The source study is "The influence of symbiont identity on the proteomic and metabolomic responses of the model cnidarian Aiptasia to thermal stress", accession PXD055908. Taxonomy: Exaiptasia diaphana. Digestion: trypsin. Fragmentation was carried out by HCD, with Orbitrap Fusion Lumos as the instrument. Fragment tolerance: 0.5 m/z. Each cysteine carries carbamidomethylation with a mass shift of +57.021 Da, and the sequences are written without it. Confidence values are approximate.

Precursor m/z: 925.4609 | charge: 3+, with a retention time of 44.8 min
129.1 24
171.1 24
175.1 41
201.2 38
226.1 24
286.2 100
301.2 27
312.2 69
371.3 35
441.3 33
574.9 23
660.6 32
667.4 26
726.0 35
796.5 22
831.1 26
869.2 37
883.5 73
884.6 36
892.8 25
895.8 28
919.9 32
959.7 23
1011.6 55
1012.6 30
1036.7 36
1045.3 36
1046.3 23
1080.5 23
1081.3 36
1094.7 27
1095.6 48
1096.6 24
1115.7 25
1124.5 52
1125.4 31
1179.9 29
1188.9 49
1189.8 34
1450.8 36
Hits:
1. VADIESAGNKLIEDGNHQSELIEHR: 99%
Formula: C116H188N36O43
Residues whose order the peaks leave open: S6-A7, G8-N9, L11-N16
Fragment ions:
129.1 24 none
171.1 24 b2
175.1 41 y1
201.2 38 none
226.1 24 none
286.2 100 b3
301.2 27 none
312.2 69 y2
371.3 35 none
441.3 33 y3
574.9 23 y9 2+
660.6 32 b19 3+ or y11 2+
667.4 26 y5
726.0 35 none
796.5 22 y6
831.1 26 none
869.2 37 y23 3+
883.5 73 y7
884.6 36 y7 M+1
892.8 25 y24 3+
895.8 28 y15 2+
919.9 32 none
959.7 23 y16 2+
1011.6 55 y8
1012.6 30 y8 M+1
1036.7 36 none
1045.3 36 y18 2+
1046.3 23 none
1080.5 23 y19 2+ or b11-H2O
1081.3 36 none
1094.7 27 none
1095.6 48 none
1096.6 24 none
1115.7 25 none
1124.5 52 y20 2+
1125.4 31 none
1179.9 29 y21-H2O 2+
1188.9 49 y21 2+
1189.8 34 none
1450.8 36 none